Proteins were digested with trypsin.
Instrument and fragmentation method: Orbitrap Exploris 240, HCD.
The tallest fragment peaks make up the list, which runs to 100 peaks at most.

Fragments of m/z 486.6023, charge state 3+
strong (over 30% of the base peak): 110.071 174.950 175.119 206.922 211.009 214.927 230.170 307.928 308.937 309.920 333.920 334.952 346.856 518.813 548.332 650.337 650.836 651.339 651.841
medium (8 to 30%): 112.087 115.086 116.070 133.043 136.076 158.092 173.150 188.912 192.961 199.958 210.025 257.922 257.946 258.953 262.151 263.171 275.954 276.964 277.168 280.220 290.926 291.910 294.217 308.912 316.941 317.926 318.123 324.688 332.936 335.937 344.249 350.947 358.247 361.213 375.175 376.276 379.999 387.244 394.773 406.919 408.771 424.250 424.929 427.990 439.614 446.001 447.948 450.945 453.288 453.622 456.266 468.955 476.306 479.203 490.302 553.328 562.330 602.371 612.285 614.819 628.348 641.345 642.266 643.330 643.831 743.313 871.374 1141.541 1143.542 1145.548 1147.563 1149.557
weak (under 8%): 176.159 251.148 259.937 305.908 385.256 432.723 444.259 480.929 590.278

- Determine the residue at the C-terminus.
  Arginine, i.e. R.

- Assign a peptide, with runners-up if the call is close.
  [TMT6plex]-K[TMT6plex]QTYGSC[Carbamidomethyl]R (near certain)

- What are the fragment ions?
  imm R-17 = 112.087 | imm C(cam) = 133.043 | imm Y = 136.076 | y1-17 = 158.092 | y1 = 175.119 | cleaved tag = 230.170 | b1^2+ = 294.217 | y2-17 = 318.123 | b2^2+ = 358.247 | b3^2+ = 408.771 | y4 = 479.203 | parent-17^3+ = 480.929 | b4^2+ = 490.302 | b5^2+ = 518.813 | b6-18^2+ = 553.328 | b6^2+ = 562.330 | y5 = 642.266 | y6 = 743.313 | y7 = 871.374